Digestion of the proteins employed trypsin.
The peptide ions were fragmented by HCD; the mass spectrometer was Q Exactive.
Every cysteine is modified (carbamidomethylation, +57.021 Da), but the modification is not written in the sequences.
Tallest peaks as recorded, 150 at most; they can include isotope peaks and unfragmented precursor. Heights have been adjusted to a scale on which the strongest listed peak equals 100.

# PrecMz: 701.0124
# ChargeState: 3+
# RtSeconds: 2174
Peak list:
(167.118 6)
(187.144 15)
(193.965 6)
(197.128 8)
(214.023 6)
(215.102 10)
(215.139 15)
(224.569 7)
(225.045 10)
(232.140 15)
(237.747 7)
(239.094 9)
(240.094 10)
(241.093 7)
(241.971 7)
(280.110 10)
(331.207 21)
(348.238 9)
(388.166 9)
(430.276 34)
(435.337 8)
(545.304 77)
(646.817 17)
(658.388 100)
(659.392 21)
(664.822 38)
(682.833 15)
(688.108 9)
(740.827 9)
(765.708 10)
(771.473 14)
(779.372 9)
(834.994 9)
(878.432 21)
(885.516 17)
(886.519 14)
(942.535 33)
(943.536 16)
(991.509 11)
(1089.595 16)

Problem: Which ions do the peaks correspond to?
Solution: a2 (187.144); b2-18 (197.128); int DV (215.102); b2 (215.139); y2 (232.140); y3 (331.207); y4 (430.276); y5 (545.304); y6 (658.388); y6 isotope (659.392); y7 (771.473); y8 (885.516); y8 isotope (886.519); y9 (942.535); y9 isotope (943.536); y10 (1089.595)

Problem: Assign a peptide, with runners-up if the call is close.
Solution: ITANSFSMCFGNIIDVVGR - 99%

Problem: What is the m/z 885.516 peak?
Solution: Assignment for m/z 885.516: y8, i.e. the last 8 residues (NIIDVVGR), charge 1+.